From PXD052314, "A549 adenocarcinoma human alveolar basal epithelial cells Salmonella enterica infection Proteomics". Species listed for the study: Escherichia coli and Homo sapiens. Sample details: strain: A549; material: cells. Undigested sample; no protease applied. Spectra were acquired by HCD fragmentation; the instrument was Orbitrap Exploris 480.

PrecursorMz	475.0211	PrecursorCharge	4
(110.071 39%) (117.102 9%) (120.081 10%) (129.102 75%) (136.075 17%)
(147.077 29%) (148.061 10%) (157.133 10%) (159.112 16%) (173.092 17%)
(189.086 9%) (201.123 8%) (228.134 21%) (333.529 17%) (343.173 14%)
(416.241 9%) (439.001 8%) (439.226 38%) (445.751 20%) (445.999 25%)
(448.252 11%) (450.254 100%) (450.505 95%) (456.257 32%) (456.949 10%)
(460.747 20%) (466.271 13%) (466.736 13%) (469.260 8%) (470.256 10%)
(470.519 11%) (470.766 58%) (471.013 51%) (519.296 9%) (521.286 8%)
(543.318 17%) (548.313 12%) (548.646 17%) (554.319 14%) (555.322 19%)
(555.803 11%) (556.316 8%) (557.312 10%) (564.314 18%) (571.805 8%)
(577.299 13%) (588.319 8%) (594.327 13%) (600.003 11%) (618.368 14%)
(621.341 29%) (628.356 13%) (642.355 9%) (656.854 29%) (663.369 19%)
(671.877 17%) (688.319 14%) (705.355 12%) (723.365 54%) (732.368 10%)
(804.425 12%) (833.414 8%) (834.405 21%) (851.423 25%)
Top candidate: ARDLVSKEGFRRARHV
Certainty: 0.99
Calculated mass: 1896.0554 Da
Precursor error: -0.1 ppm
Intensity explained: 42%
From protein: Galactokinase (GALK1, P51570)
Protein positions: 266-281
Species: Homo sapiens
Neutral mass: 1896.055 Da
Peak identities:
450.254 → b8(2+)
470.766 → precursor-NH3(4+)
471.013 → precursor-NH3(4+) M+1
110.071 → Imm-H
439.226 → b4-NH3
456.257 → b4
621.341 → b11-H2O(2+)
663.369 → y11-NH3(2+)
555.322 → b5
564.314 → y9(2+)
548.646 → b14(3+) M+1
671.877 → y11(2+)
333.529 → y8(3+)
343.173 → b3
628.356 → y10(2+)
548.313 → b14(3+)
555.803 → y9-NH3(2+)
470.519 → precursor-H2O(4+)
448.252 → y11(3+)
120.081 → Imm-F
557.312 → y14(3+)
642.355 → b6
Apparently also in the isolation window: VQKYVGEGA, 2+, precursor 475.75. Ions: y2 147.077, b2 228.134, b4 519.296, y7 723.365, b7 804.425, y8 851.423